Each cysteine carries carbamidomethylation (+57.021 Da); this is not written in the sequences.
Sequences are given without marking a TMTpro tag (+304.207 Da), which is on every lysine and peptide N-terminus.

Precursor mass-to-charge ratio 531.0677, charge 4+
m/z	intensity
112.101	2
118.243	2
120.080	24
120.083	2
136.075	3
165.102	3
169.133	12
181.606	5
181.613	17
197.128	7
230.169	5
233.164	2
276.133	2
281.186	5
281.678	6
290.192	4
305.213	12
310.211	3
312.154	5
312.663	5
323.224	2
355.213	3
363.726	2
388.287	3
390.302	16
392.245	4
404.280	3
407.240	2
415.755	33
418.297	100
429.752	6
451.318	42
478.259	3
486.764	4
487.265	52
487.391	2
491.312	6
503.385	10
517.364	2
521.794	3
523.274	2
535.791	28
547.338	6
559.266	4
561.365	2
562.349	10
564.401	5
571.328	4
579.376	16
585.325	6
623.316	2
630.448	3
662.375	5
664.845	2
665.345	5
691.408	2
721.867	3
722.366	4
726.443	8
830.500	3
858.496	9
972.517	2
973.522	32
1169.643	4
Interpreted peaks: [(451.318, "y1 +K"), (579.376, "y2 +Q"), (290.192, "y2²⁺"), (726.443, "y3 +F"), (363.726, "y3²⁺"), (392.245, "b1 +S"), (491.312, "b2 +V"), (662.375, "b4 +GN"), (858.496, "b6 +T(-h2o)I"), (973.522, "b7 +D"), (1169.643, "b9 +PV"), (561.365, "y2-H2O"), (562.349, "y2-NH3"), (281.678, "y2-NH3²⁺"), (355.213, "y3-NH3²⁺"), (830.500, "a6"), (310.211, "internal PVI"), (312.154, "internal T(-h2o)ID"), (120.080, "F immonium"), (305.213, "tag ion")]
Candidate sequences: {"SVGNT(-h2o)IDPVILFQK": 0.80, "SVGNTID(-h2o)PVILFQK": 0.05, "another sequence or form": 0.15}
Species: Homo sapiens

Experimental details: Source organism: Homo sapiens. Urea lysis, reduction and alkylation, chloroform-methanol precipitation, LysC/trypsin digestion, TMT labelling, basic pH reversed-phase fractionation (96 concatenated to 24, 12 analysed), LC-MS/MS on Orbitrap Eclipse. Cleavage enzyme: trypsin. Data were collected with HCD fragmentation on Orbitrap Eclipse.